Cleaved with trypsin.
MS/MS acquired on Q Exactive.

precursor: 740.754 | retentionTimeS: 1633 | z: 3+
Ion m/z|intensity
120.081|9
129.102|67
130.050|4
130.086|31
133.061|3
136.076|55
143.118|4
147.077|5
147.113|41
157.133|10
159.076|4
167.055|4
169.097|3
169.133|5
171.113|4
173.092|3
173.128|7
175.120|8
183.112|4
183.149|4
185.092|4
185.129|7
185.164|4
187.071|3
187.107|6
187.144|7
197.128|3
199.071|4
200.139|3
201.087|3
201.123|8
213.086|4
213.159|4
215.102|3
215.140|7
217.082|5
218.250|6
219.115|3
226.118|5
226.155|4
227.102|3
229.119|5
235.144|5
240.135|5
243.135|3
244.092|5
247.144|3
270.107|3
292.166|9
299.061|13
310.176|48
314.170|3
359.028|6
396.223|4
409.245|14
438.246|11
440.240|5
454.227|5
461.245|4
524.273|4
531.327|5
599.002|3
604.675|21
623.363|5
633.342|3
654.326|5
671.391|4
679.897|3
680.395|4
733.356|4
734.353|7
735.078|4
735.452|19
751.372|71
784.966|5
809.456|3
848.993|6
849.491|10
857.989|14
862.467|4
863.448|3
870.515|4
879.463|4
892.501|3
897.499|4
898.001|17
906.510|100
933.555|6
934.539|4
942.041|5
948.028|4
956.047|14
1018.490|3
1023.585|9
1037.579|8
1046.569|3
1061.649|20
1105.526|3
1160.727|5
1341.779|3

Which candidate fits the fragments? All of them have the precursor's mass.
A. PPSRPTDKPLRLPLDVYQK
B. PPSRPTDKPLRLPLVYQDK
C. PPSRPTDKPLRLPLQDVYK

C fits best.

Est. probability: 0.99
Fragment assignments: y1-H2O = 129.102, y1-NH3 = 130.086, immonium Y = 136.076, y2-NH3(2+) = 147.077, y1 = 147.113, internal-PS = 185.092, internal-DV-CO = 187.107, internal-TD-H2O = 199.071, internal-DV = 215.102, internal-TD = 217.082, internal-KP = 226.155, internal-QD = 244.092, y2-H2O = 292.166, y2 = 310.176, y3 = 409.245, b4 = 438.246, b8(2+) = 440.240, internal-PLQD = 454.227, y4 = 524.273, b11(2+) = 623.363, y11(2+) = 671.391, b12(2+) = 679.897, b12(2+) M+1 = 680.395, b7-H2O = 733.356, b7-NH3 = 734.353, p-NH3(3+) = 735.078, y12(2+) = 735.452, b7 = 751.372, b14(2+) = 784.966, b15(2+) = 848.993, b15(2+) M+1 = 849.491, y7 = 862.467, b8 = 879.463, b16-H2O(2+) = 897.499, b16-NH3(2+) = 898.001, b16(2+) = 906.510, b17(2+) = 956.047, b18(2+) = 1037.579, y11 = 1341.779